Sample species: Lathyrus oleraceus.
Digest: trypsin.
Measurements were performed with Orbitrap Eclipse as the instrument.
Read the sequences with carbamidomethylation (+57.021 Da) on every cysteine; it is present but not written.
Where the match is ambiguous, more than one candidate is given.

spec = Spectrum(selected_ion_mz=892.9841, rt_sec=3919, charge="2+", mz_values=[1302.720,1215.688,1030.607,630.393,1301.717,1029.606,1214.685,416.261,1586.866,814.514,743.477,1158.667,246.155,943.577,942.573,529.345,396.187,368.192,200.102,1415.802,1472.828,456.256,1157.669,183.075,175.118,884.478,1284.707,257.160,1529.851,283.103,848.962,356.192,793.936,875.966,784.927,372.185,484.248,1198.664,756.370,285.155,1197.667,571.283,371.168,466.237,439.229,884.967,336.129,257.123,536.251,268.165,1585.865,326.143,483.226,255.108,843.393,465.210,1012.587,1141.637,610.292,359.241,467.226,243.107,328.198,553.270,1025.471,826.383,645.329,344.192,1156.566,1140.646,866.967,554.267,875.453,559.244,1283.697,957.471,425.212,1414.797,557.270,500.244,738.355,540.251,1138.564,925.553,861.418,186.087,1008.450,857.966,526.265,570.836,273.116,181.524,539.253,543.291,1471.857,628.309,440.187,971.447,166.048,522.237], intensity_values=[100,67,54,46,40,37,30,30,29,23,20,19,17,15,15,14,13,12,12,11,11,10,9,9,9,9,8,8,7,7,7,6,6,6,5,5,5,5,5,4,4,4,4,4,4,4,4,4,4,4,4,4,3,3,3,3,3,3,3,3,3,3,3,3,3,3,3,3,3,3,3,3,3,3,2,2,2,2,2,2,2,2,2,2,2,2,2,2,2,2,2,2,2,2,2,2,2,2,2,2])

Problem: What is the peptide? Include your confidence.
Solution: AQGGGLSGQSQAITLGIAR (99%)

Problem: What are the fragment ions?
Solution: y6 = 630.393 | y13 = 1301.717 | y10 = 1029.606 | y12 = 1214.685 | y4 = 416.261 | y8 = 814.514 | y7 = 743.477 | y2 = 246.155 | y9 isotope = 943.577 | y9 = 942.573 | y5 = 529.345 | b2 = 200.102 | a6 = 456.256 | y11 = 1157.669 | b2-NH3 = 183.075 | y1 = 175.118 | precursor-NH3^2 = 884.478 | y13-NH3 = 1284.707 | y18-NH3^2 = 848.962 | y17-NH3^2 = 784.927 | b6 = 484.248 | y12-NH3 isotope = 1198.664 | b9 = 756.370 | int(GGGL) = 285.155 | y12-NH3 = 1197.667 | b7 = 571.283 | b5 = 371.168 | b6-H2O = 466.237 | b3 = 257.123 | y17 = 1585.865 | b10 = 843.393 | y10-NH3 = 1012.587 | b8-H2O = 610.292 | y3 = 359.241 | b6-NH3 = 467.226 | int(QGG) = 243.107 | b7-H2O = 553.270 | b12-NH3 = 1025.471 | y11-NH3 = 1140.646 | y13-H2O = 1283.697 | y14 = 1414.797 | b9-H2O = 738.355 | b13-NH3 = 1138.564 | y9-NH3 = 925.553 | int(QG) = 186.087 | a7 = 543.291 | b8 = 628.309 | b11 = 971.447

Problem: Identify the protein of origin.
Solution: Small ribosomal subunit protein uS9c (KIW84_060255, A0A9D4W0X8, Pisum sativum), residues 142 to 160.

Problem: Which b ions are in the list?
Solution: b2, b3, b5, b6, b7, b8, b9, b10 and b11.

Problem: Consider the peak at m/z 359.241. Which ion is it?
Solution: Identity of m/z 359.241: y3 - the last 3 residues (IAR), charge 1+.